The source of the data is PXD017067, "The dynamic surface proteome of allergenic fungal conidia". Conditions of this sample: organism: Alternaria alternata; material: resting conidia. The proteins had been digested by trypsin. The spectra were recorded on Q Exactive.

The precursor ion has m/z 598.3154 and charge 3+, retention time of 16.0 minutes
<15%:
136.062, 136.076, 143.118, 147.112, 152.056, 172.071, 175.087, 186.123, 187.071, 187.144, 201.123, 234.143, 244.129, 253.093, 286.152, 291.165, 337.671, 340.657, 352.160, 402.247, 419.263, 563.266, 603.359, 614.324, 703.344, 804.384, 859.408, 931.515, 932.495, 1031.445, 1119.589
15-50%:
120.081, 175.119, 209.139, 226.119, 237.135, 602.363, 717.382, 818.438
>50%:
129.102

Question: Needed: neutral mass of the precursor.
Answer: Applying (m/z − 1.00728) × 3 yields 1791.924 Da.

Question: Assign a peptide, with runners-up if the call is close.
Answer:
* HVDHGKSTLTDSLVQR, high

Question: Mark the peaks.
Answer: 209.139 is a2, 602.363 is y5, 818.438 is y7, 237.135 is b2, 717.382 is y6, 175.119 is y1, 286.152 is y2-NH3, 402.247 is y3, 931.515 is y8, 352.160 is b3, 1119.589 is y10, 337.671 is b6^2

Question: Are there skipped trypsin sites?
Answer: After K6; 1 in total.

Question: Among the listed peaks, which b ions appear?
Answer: b2, b3 and b6.